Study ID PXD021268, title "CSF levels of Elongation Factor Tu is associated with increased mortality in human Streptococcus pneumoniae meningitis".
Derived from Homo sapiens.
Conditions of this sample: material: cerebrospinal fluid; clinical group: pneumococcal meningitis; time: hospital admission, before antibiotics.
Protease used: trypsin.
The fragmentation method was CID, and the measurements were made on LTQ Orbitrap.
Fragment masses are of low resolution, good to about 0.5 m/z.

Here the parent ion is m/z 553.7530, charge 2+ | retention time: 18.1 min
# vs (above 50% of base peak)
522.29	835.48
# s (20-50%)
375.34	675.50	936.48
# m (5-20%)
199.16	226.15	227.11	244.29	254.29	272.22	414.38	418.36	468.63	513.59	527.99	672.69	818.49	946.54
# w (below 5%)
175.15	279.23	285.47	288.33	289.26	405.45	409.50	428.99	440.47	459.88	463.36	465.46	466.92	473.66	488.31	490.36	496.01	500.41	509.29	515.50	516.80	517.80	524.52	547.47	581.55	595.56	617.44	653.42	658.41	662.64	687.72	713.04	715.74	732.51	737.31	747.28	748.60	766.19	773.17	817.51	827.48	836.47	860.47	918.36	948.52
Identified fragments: 175.15 = y1, 244.29 = a2, 254.29 = b2-H2O, 272.22 = b2, 288.33 = y2, 375.34 = y3, 418.36 = y7++, 468.63 = y8++, 490.36 = y4, 547.47 = y5, 617.44 = b5, 658.41 = y6-NH3, 675.50 = y6, 732.51 = b6, 817.51 = y7-H2O, 818.49 = y7-NH3, 835.48 = y7, 836.47 = y7 iso1, 936.48 = y8
Best hit: (cam)-ITC(cam)QGDSLR
Assignment confidence: 0.80
Runners-up: another sequence or form (prob. 0.20)
Neutral mass: 1105.491 Da